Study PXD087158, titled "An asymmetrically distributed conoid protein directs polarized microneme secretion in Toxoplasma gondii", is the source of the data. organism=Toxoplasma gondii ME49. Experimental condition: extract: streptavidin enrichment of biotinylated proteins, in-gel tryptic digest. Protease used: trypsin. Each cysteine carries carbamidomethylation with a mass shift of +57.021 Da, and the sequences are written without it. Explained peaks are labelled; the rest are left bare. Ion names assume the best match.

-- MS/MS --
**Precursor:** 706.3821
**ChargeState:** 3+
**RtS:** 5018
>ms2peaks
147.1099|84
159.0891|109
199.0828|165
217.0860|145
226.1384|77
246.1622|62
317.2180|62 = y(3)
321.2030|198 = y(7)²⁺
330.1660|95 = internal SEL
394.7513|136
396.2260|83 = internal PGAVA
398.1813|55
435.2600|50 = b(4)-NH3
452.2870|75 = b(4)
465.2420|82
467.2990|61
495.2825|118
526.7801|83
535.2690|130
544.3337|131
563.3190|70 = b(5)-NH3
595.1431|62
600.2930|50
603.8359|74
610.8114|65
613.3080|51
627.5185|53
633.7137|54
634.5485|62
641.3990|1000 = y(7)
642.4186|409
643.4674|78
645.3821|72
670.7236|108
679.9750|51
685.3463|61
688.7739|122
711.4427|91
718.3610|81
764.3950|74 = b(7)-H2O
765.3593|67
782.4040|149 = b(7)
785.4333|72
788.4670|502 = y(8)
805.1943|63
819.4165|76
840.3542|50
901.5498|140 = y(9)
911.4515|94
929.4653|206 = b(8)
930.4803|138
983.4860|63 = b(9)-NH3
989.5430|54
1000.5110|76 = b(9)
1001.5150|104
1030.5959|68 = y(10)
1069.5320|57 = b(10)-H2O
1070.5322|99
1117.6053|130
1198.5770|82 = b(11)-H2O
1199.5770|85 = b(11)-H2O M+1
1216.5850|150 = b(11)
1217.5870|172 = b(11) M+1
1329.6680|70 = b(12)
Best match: QPLLQSDFASELFPGAVAVK
Certainty: 0.99
Other candidates: none in contention
Mods: none
Chemical formula: C98H153N23O29
Calculated monoisotopic mass: 2116.1205 Da
Error: +1.9 ppm
Matched intensity: 47%
Bond coverage: 9 of 19
From protein: AP2 domain transcription factor AP2X-9 (AP2X9, S8G4B4)
Residues: 997-1016
Precursor neutral mass: 2116.124 Da